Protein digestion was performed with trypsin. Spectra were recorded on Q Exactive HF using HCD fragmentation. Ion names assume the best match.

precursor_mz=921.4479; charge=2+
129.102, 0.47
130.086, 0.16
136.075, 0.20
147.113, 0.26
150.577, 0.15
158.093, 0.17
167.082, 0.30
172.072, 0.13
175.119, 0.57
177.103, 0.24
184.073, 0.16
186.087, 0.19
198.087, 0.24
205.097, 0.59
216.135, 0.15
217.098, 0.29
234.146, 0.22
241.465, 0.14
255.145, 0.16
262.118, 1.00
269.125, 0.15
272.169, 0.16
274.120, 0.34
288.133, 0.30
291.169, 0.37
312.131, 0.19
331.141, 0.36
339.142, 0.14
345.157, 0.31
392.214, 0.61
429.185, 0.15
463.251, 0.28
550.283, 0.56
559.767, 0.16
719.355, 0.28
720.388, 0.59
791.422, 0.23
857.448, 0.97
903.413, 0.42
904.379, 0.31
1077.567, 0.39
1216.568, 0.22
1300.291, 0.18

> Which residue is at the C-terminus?
It is lysine (K).

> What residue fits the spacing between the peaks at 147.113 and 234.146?
Observed difference: 87.033. Matching residue: serine (S). Residue mass: 87.032.

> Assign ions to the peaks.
[(147.113, "y1 +K"), (234.146, "y2 +S"), (291.169, "y3 +G"), (392.214, "y4 +T"), (463.251, "y5 +A"), (550.283, "y6 +S"), (720.388, "y8 +GL"), (791.422, "y9 +A"), (205.097, "b2 +FG"), (262.118, "b3 +G"), (129.102, "y1-H2O"), (130.086, "y1-NH3"), (216.135, "y2-H2O"), (429.185, "b6-H2O"), (177.103, "a2"), (172.072, "internal GGG"), (186.087, "internal GGA")]

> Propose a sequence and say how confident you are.
FGGAGGGGGFGGTAAGLSATGSK (99%)

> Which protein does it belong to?
EF-hand domain-containing protein (CHLRE_01g051050v5, A8HNF2), residues 583 to 605.